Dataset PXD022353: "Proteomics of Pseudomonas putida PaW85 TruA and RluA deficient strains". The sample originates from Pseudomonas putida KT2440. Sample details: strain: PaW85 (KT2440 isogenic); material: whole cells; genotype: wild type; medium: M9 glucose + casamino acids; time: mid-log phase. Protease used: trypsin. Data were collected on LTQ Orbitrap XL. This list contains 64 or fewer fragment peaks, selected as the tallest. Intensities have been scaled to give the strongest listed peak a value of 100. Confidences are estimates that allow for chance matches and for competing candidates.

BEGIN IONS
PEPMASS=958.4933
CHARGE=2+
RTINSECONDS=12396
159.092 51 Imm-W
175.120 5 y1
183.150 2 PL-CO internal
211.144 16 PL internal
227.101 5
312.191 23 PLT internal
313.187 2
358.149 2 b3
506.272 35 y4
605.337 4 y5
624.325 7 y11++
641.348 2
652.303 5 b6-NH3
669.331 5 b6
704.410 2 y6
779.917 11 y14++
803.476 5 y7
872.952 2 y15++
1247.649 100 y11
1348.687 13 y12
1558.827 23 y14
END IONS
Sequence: GNWPLTPTMDVVVPYAR (prob. 99%)
Mods: none
Monoisotopic mass: 1914.9662 Da
Share of listed intensity explained: 97%
Cleavages seen: 9 of 16
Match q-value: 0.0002
From protein: Amidase family protein (PP_2932, Q88IR7)
Species: Pseudomonas putida
Precursor neutral mass: 1914.972 Da